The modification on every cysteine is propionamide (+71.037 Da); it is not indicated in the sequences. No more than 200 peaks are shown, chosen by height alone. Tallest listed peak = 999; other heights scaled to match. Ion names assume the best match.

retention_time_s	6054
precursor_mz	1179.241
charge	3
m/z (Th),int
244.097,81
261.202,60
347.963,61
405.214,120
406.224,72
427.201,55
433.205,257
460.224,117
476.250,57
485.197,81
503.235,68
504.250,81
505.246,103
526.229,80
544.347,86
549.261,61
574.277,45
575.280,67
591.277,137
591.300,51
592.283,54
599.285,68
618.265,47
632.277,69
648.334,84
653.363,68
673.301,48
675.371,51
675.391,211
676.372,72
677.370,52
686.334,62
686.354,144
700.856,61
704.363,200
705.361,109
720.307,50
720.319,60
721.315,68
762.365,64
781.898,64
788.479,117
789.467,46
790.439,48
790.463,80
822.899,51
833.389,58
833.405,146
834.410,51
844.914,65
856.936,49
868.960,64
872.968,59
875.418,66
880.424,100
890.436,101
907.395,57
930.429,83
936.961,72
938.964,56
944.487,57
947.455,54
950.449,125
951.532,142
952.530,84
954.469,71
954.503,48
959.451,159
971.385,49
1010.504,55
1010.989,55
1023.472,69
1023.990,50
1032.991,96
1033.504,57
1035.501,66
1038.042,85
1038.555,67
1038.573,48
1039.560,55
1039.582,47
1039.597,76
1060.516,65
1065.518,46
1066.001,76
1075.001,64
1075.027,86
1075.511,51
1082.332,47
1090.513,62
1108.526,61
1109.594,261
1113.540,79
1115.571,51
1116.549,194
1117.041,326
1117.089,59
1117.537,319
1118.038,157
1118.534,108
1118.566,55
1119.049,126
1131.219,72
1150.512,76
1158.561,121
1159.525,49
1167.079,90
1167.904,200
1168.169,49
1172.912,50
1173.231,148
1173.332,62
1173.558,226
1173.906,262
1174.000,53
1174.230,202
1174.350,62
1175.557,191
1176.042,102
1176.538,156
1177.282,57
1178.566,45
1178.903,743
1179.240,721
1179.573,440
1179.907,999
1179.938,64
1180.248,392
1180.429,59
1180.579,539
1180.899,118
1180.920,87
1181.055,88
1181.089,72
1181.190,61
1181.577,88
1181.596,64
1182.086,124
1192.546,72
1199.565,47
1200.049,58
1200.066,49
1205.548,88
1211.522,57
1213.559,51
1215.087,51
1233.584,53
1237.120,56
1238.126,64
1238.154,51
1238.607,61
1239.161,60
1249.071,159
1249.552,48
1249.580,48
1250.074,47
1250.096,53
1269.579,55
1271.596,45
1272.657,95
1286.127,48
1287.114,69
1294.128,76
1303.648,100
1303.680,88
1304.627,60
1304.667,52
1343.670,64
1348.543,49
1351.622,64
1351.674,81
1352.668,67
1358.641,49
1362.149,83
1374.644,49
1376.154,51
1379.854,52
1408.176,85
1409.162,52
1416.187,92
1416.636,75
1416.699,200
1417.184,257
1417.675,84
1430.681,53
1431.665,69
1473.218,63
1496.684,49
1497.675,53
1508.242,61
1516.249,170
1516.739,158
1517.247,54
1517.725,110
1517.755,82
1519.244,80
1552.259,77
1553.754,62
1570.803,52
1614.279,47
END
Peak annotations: 544.347 y5, 675.391 y6 +M, 788.479 y7 +I, 951.532 y8 +Y, 1038.573 y9 +S, 1109.594 y10 +A, 1272.657 y11 +Y, 822.899 y14^2 +QED, 880.424 y15^2 +N[Deamidated], 959.451 y17^2 +GT, 1032.991 y18^2 +F, 1117.041 y20^2 +PA, 1181.055 y21^2 +K, 1416.699 y25^2, 1473.218 y26^2 +L, 1552.259 y28^2 +AS, 433.205 b4, 504.250 b5 +A, 591.277 b6 +S, 704.363 b7 +L, 833.405 b8 +E, 947.455 b9 +N, 1175.557 b11 +DI, 1303.648 b12 +K, 700.856 b13^2 +P, 1010.504 b19^2, 1075.001 b20^2 +E, 1249.552 b23^2 +DYA, 1374.644 b25^2 +SY, 1496.684 b27^2 +IM, 950.449 y17-H2O^2, 1023.990 y18-H2O^2, 1108.526 y20-NH3^2, 1286.127 y23-H2O^2, 1408.176 y25-NH3^2, 1508.242 y27-NH3^2, 686.354 b7-H2O, 930.429 b9-NH3, 1066.001 b20-H2O^2, 1205.548 b22-NH3^2, 405.214 a4, 476.250 a5, 676.372 a7, 1173.231 prec-H2O^3, 1179.240 prec^3, 592.283 b6 isotope, 677.370 a7 isotope, 705.361 b7 isotope, 834.410 b8 isotope, 952.530 y8 isotope, 1039.582 y9 isotope, 1075.511 b20^2 isotope, 1117.537 y20^2 isotope, 1118.038 y20^2 2nd isotope, 1118.534 y20^2 3rd isotope, 1173.558 prec-H2O^3 isotope, 1179.573 prec^3 isotope, 1179.907 prec^3 2nd isotope, 1180.248 prec^3 3rd isotope
Plausible peptides: {"GDFLASLENDIKPAFGTN[Deamidated]QEDYASYIMNGIIK": "55%", "GDFLASLENDIKPAFGTNQEDYASYIMNGIIK as its M+1 isotope": "20%", "GDFLASLENDIKPAFGTNQ[Deamidated]EDYASYIMNGIIK": "15%"}
Source protein: Vesicle-fusing ATPase (NSF, P46459)
Precursor neutral mass: 3534.701 Da

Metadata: The material is from Homo sapiens. Conditions of this sample: material: cerebral cortex; clinical group: Alzheimer disease; extract: sarkosyl-insoluble fraction. Peptides were generated by digestion with trypsin. Mass spectrometer: timsTOF Pro.